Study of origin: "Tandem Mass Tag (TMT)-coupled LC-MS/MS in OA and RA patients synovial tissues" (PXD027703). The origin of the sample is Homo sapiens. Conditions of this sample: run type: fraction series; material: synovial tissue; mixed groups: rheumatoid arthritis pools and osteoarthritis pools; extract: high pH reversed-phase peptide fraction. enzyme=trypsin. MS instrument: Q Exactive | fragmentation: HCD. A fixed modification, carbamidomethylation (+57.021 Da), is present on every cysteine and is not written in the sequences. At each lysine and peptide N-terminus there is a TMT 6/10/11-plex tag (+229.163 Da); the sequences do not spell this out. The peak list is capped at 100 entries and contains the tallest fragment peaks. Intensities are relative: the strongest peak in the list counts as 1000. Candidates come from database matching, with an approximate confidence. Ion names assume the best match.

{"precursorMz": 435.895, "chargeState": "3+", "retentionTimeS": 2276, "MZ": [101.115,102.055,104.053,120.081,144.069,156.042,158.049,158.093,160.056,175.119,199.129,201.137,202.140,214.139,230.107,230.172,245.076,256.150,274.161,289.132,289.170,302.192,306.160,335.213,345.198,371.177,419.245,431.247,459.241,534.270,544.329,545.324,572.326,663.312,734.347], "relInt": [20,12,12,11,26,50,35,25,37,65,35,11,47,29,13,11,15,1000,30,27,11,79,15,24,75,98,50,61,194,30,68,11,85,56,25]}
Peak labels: 175.119 (y1), 306.160 (y2), 419.245 (y3), 534.270 (y4), 663.312 (y5), 734.347 (y6), 345.198 (b1), 459.241 (b2), 572.326 (b3), 158.093 (y1-17), 289.132 (y2-17), 431.247 (a2), 544.329 (a3), 102.055 (E immonium), 104.053 (M immonium), 230.172 (cleaved tag)
Peptide candidates: {"DNLAEDIMR": "99%"}
Calculated mass: 1304.6597 Da
Explained intensity: 34%
Species: Homo sapiens
Observed mass: 1304.663 Da
Stretches of unproven order: none